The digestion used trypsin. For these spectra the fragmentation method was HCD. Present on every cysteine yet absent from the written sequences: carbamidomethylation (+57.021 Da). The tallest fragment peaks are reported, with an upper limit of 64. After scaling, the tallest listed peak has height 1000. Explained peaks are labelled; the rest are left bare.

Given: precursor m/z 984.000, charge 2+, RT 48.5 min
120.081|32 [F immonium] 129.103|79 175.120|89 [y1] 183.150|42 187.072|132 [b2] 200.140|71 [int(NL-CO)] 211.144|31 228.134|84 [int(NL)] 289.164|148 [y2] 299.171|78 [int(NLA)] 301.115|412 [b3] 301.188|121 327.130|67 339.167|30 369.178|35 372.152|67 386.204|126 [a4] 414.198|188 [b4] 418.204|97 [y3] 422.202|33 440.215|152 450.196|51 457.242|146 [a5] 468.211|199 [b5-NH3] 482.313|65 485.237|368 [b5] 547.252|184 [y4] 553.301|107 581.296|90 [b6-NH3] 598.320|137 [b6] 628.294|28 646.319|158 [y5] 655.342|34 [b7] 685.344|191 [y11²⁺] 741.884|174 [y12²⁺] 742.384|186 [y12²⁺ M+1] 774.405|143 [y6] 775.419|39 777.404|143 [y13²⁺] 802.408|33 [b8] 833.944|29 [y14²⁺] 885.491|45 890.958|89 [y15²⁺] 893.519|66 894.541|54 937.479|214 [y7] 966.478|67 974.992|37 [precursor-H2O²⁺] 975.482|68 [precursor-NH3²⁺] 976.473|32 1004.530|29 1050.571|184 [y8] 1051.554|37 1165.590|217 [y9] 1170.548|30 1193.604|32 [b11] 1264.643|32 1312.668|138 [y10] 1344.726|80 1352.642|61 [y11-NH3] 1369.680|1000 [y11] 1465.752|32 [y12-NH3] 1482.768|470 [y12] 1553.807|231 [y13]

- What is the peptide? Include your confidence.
  GENLAIGFDIYKVEENR
Conf.: confident

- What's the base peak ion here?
  The ion y11 accounts for m/z 1369.680: the last 11 residues (GFDIYKVEENR), charge 1+.

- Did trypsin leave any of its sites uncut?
  1, after K12.